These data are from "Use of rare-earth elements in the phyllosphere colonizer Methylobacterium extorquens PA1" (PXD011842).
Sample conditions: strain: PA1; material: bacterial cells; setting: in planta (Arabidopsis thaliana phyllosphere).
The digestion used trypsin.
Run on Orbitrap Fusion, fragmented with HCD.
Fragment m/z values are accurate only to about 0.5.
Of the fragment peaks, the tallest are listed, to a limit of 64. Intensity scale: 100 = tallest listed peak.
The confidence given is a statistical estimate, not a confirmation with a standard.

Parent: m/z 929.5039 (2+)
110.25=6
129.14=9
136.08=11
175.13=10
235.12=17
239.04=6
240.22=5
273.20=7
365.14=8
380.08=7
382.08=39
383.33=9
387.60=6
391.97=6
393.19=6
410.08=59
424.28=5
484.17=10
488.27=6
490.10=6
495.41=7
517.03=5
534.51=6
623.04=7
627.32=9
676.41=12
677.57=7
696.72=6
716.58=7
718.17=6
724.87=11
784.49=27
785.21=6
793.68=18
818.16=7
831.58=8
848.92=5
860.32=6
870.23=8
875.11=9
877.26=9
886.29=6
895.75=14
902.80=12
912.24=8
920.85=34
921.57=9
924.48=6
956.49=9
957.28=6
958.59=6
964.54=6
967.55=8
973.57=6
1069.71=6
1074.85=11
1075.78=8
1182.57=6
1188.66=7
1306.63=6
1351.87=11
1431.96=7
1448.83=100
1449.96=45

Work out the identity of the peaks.
y1 +R at 175.13 | y4 +FLV at 534.51 | y6 +AA at 676.41 | y8 +LI at 902.80 | y9 +A at 973.57 | y10 +T at 1074.85 | y11 +N at 1188.66 | y12 +Y at 1351.87 | y13 +P at 1448.83 | y13++ at 724.87 | y14++ +H at 793.68 | y16++ +GQ at 886.29 | b3 +SGQ at 273.20 | b4 +H at 410.08 | b7 +PYN at 784.49 | b9 +TA at 956.49 | b10 +L at 1069.71 | b11 +I at 1182.57 | b12++ +A at 627.32 | y13-NH3 at 1431.96 | y16-H2O++ at 877.26 | b5-NH3 at 490.10 | b13-H2O at 1306.63 | parent-H2O++ at 920.85 | immonium H at 110.25 | immonium Y at 136.08 | y10 isotope at 1075.78 | y13 isotope at 1449.96

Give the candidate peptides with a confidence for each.
  SGQHPYNTALIAAFLVR - 99%

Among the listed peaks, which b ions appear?
b3, b4, b7, b9, b10, b11 and b12.